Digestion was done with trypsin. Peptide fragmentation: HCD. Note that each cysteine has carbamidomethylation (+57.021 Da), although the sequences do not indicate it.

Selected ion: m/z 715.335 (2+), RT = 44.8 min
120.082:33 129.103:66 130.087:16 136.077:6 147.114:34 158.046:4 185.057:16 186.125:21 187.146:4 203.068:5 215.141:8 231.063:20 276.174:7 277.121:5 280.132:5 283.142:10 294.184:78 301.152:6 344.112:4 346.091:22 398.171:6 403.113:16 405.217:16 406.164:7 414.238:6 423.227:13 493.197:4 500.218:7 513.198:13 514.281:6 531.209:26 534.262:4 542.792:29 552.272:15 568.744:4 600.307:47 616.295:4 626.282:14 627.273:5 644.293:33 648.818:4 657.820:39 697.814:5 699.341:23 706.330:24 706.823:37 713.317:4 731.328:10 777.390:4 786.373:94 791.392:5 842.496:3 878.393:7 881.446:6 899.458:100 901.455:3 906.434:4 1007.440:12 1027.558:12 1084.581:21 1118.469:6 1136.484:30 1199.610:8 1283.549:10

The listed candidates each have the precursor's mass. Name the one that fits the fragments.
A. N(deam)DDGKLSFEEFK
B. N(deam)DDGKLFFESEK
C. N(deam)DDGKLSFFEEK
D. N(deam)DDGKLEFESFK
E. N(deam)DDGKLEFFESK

A

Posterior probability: 99%
Ions assigned:
mz,ion
120.082,immonium F
129.103,y1-H2O
130.087,y1-NH3
147.114,y1
186.125,GK internal
203.068,a2
231.063,b2
276.174,y2-H2O
277.121,FE internal
294.184,y2
301.152,DGK internal
346.091,b3
403.113,b4
405.217,y3-H2O
406.164,FEE internal
414.238,DGKL internal
423.227,y3
493.197,SFEE internal
513.198,b5-H2O
514.281,y8^2
531.209,b5
534.262,y4-H2O
542.792,y9^2
552.272,y4
568.744,b10^2
600.307,y10^2
616.295,a6
626.282,b6-H2O
627.273,b6-NH3
644.293,b6
648.818,y11-H2O^2
657.820,y11^2
699.341,y5
706.330,parent-H2O^2
706.823,parent-NH3^2
713.317,b7-H2O
731.328,b7
786.373,y6
878.393,b8
881.446,y7-H2O
899.458,y7
1007.440,b9
1027.558,y8
1084.581,y9
1118.469,b10-H2O
1136.484,b10
1199.610,y10
1283.549,b11